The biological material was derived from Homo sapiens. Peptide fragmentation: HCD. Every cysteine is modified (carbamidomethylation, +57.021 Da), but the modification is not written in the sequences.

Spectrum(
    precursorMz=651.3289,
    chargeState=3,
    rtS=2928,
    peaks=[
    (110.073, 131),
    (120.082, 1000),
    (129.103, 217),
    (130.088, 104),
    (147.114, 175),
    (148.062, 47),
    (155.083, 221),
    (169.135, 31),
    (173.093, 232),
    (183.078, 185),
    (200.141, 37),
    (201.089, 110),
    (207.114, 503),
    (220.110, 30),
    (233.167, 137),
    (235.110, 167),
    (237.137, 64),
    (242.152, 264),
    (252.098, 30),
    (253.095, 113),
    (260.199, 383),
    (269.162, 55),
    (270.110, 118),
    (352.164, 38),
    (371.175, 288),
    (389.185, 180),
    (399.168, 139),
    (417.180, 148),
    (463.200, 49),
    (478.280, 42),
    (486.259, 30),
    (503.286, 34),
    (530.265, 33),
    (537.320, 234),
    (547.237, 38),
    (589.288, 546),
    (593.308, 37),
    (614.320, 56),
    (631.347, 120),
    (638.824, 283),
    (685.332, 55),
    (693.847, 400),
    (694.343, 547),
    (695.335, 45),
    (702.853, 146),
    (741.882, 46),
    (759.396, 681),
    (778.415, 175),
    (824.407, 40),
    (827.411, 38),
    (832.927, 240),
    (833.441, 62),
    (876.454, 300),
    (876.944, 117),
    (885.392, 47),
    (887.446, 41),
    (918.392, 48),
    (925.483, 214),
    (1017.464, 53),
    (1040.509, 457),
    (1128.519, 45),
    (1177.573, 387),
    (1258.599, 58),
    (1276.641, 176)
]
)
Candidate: EASFLQVHDFFQQDLK (prob. 99%)
Modifications: none | Molecular formula: C90H130N22O27 | Theoretical neutral mass: 1950.9476 Da | Intensity explained: 80% | Cleavages seen: 13 of 15 | Species: Homo sapiens | Measured neutral mass: 1950.965 Da | Order taken from the database: E1-A2, Q13-D14
Annotated peaks: 120.082 imm F, 759.396 y12(2+), 694.343 y11-NH3(2+), 589.288 y9(2+), 207.114 internal SF-CO, 1040.509 y8, 693.847 y11-H2O(2+), 1177.573 y9, 260.199 y2, 876.454 y14(2+), 638.824 y10(2+), 242.152 internal LQ, 832.927 y13(2+), 173.093 a2, 129.103 y1-H2O, 925.483 y7, 183.078 b2-H2O, 1276.641 y10, 147.114 y1, 778.415 y6, 235.110 internal SF, 417.180 b4-H2O, 702.853 y11(2+), 110.073 imm H, 631.347 y5, 270.110 b3-H2O, 253.095 internal HD, 201.089 b2, 130.088 y1-NH3, 237.137 internal VH, 614.320 y5-NH3, 478.280 internal LQVH, 352.164 internal VHD, 547.237 internal HDFF, 503.286 y4, 530.265 b5-H2O, 486.259 y4-NH3